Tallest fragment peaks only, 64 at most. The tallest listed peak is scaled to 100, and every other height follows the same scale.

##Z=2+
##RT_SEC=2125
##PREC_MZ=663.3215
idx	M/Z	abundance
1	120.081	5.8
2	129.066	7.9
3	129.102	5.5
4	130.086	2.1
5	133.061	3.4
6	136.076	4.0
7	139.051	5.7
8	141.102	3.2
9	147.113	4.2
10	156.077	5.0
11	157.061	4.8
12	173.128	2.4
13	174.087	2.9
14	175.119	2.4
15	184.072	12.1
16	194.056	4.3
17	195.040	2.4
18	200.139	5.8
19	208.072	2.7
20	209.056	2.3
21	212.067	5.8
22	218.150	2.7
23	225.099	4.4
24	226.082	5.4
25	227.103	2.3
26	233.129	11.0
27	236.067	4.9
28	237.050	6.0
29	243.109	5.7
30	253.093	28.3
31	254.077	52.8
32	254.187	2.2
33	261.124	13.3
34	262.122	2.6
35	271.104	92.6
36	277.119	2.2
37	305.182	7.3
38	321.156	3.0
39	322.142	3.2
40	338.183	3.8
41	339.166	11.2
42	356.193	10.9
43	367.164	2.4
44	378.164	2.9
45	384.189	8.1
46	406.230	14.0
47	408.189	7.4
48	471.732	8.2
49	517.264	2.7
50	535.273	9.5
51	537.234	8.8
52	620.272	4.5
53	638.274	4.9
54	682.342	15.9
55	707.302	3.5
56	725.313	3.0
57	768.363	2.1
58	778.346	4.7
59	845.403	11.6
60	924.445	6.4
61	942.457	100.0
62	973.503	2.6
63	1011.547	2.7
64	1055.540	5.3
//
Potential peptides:
1) [+42.0106]-NNIPYFETSAK - 0.80
Matched peaks: imm. F 120.081 | a1+ 129.066 | y1-H2O+ 129.102 | y1-NH3+ 130.086 | imm. Y 136.076 | y1+ 147.113 | b1+ 157.061 | y2-H2O+ 200.139 | y2+ 218.150 | internal PY-CO 233.129 | a2+ 243.109 | b2-H2O+ 253.093 | b2-NH3+ 254.077 | internal PY 261.124 | b2+ 271.104 | internal FE 277.119 | y3+ 305.182 | a3+ 356.193 | b3-NH3+ 367.164 | internal FET 378.164 | b3+ 384.189 | y4+ 406.230 | internal PYF 408.189 | y8++ 471.732 | y5-H2O+ 517.264 | y5+ 535.273 | internal PYFE 537.234 | y6+ 682.342 | internal PYFETS 725.313 | y7+ 845.403 | y8-H2O+ 924.445 | y8+ 942.457 | y9+ 1055.540

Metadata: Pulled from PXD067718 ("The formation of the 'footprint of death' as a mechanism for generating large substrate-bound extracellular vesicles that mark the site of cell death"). The sample was prepared from Homo sapiens. Experimental condition: strain: A431; treatment: BH3-mimetic cocktail (ABT-737 plus S63845); dose: 2.5 µM ABT-737, 0.5 µM S63845. Digestion protease: trypsin. Acquisition details: instrument Orbitrap Eclipse, fragmentation HCD.